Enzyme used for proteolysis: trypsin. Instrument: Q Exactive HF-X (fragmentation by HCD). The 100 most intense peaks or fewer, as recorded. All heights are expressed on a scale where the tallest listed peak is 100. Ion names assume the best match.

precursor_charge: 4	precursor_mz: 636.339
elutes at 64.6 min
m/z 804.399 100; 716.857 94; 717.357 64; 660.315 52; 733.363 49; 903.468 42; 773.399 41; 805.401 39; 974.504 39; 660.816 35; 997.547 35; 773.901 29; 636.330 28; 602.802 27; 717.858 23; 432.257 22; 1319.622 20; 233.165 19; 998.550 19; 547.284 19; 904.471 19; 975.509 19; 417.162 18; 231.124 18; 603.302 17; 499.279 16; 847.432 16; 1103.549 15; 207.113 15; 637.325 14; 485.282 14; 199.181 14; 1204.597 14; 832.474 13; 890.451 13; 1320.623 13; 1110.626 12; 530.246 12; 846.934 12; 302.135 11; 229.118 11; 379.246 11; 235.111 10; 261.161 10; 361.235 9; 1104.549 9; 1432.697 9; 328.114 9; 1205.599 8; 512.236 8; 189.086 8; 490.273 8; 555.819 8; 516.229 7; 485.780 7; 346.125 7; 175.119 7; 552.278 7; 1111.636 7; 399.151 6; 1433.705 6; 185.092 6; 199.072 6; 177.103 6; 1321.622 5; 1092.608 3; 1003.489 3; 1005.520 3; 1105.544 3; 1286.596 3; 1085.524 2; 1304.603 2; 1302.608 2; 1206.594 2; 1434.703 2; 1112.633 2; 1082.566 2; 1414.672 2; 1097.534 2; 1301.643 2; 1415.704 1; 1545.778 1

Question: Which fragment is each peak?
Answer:
y3+ 432.257
y4+ 547.284
y5+ 733.363
y6+ 804.399
y7+ 903.468
y8+ 974.504
y9+ 1103.549
y9++ 552.278
y10+ 1204.597
y10++ 602.802
y11+ 1319.622
y11++ 660.315
y12+ 1432.697
y12++ 716.857
y13+ 1545.778
y13++ 773.399
y14++ 846.934
y15++ 890.451
b3+ 379.246
b9+ 997.547
b9++ 499.279
b10+ 1110.626
b10++ 555.819
y11-NH3+ 1302.608
b3-H2O+ 361.235
b8-H2O+ 832.474
b9-H2O++ 490.273
internal PS 185.092
internal TS 189.086
internal LD 229.118
internal FI-CO 233.165
internal FI 261.161
internal TEA 302.135
internal DTE-H2O 328.114
internal DTE 346.125
internal DTEA 417.162
y10++ iso1 603.302
y11++ iso1 660.816
y12++ iso1 717.357
y12++ iso2 717.858
y13++ iso1 773.901
y6+ iso1 805.401
y14++ iso1 847.432
y7+ iso1 904.471
y8+ iso1 975.509
b9+ iso1 998.550
y9+ iso1 1104.549
y9+ iso2 1105.544
b10+ iso1 1111.636
b10+ iso2 1112.633
y10+ iso1 1205.599
y10+ iso2 1206.594
y11+ iso1 1320.623
y11+ iso2 1321.622
y12+ iso1 1433.705
y12+ iso2 1434.703

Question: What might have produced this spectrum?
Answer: IKHPSVTSFILDTEAVAWDREK (99%)